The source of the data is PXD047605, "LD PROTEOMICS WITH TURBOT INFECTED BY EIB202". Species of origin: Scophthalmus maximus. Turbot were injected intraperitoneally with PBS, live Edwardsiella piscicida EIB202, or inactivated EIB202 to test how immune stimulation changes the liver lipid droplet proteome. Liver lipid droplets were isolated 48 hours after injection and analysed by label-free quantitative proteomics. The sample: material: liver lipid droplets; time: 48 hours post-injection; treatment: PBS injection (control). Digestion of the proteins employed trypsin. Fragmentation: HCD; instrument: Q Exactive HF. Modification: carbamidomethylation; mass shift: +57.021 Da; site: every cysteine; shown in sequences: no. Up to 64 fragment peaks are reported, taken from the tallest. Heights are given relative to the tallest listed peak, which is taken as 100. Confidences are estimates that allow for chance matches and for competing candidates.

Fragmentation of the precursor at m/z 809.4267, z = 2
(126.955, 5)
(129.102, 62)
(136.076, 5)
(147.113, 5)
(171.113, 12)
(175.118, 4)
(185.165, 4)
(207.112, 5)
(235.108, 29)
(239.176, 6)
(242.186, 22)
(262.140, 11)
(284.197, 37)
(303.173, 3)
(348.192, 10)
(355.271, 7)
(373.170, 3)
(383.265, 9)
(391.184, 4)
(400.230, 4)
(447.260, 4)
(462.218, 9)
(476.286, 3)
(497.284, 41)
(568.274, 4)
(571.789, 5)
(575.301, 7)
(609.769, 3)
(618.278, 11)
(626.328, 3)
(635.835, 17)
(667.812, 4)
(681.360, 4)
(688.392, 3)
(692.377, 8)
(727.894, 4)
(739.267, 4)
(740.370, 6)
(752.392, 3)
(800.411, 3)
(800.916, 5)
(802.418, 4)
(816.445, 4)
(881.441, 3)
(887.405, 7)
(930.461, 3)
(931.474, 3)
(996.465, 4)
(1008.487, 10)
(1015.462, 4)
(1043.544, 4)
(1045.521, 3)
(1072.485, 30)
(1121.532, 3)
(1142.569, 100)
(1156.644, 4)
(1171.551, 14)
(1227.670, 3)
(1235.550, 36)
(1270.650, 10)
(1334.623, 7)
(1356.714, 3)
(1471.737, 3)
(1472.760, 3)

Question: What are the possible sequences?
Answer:
1. YALKPNDQILAEDK 99%

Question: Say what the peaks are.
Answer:
129.102: y1-H2O
136.076: immonium Y
147.113: y1
207.112: a2
235.108: b2
242.186: LK internal
262.140: y2
348.192: b3
373.170: y3-H2O
391.184: y3
462.218: y4
476.286: b4
568.274: PNDQI internal
571.789: y10(2+)
575.301: y5
635.835: y11(2+)
681.360: PNDQIL internal
688.392: y6
692.377: y12(2+)
727.894: y13(2+)
800.411: precursor-H2O(2+)
800.916: precursor-NH3(2+)
802.418: b7
816.445: y7
930.461: b8
931.474: y8
1043.544: b9
1045.521: y9
1142.569: y10
1156.644: b10
1227.670: b11
1270.650: y11
1356.714: b12
1471.737: b13
Probably co-isolated: VALVYGQM[Oxidation]NEPPGAR, 2+, precursor 809.40. Ions: b2 171.113, y1 175.118, b3 284.197, b4 383.265, y4 400.230, y5 497.284, y6 626.328, y7 740.370, y8 887.405, y9 1015.462, y10 1072.485, b10 1121.532, y11 1235.550, y12 1334.623